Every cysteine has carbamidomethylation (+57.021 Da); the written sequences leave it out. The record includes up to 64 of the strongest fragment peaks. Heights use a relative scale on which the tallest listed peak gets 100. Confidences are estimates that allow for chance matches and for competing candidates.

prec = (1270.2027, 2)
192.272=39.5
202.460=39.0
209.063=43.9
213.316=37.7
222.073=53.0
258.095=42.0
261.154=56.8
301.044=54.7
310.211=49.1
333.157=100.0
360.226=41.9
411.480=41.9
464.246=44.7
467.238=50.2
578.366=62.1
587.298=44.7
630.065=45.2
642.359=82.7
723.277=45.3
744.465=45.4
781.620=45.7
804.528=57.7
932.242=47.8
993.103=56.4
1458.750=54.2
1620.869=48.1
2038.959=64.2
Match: M(+15.99)GKPLVIIAEEVEGEALATLVVNK
Reliability: 60%
Could also be: other [40%]
Peaks accounted for: {"261.154": "y2", "310.211": "int(PLV)", "333.157": "b3", "360.226": "y3", "578.366": "b6-CH4SO", "642.359": "b6", "804.528": "b8-CH4SO"}

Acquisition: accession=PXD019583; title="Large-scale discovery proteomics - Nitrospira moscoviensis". The sample was obtained from Nitrospira moscoviensis. Recorded for this sample: run type: fraction series; strain: M-1; genome: NZ_CP011801.1; material: cells; medium: NOB mineral salts medium with nitrite; setting: membrane bioreactor, steady state; extract: soluble protein fraction, high pH reversed-phase fractionated; fraction: high pH fraction 7. Enzyme: trypsin. Data were collected on Q Exactive.